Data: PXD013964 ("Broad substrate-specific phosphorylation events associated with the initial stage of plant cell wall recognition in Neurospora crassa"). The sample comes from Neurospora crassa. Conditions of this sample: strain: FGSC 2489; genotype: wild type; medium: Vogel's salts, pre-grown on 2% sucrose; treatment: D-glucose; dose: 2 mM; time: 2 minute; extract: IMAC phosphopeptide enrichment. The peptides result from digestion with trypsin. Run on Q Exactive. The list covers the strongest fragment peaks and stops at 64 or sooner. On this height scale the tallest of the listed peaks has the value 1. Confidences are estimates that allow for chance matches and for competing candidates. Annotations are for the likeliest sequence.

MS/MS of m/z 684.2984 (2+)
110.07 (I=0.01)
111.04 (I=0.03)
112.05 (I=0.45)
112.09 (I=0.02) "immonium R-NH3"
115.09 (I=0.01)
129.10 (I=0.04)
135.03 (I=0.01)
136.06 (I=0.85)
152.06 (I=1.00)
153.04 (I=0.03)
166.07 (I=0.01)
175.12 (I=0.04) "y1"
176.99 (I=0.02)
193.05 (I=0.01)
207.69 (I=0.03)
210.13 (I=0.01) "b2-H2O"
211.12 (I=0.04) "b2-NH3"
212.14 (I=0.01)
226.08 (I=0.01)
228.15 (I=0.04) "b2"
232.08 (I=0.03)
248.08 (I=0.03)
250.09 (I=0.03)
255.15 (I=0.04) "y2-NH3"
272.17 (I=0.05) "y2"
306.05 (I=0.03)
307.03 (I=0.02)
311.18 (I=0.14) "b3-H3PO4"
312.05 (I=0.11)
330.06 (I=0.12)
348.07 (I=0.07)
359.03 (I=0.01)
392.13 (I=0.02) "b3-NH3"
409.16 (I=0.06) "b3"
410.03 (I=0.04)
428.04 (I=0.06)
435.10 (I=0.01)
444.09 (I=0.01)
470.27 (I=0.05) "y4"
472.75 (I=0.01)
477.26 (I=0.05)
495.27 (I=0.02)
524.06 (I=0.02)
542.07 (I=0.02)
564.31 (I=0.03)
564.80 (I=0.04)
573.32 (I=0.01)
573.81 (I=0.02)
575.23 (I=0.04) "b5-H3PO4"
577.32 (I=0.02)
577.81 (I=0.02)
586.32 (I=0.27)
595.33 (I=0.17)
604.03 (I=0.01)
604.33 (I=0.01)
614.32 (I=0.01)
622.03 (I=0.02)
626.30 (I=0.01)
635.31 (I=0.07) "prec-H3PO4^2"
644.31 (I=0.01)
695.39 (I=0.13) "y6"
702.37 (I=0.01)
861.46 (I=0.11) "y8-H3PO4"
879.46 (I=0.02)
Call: ART[Phospho]PS[Phospho]PQPTPR, high
Modifications: phosphorylation on T3 and phosphorylation on S5
Elemental formula: C51H88N18O22P2
Calculated monoisotopic mass: 1366.5796 Da
Matched intensity: 18%
Cleavages seen: 6 of 10
Protein's organism: Neurospora crassa
Observed mass: 1366.582 Da
Order not fixed by the main ion series: A1-R2, P4-S5, P6-Q7, P8-T9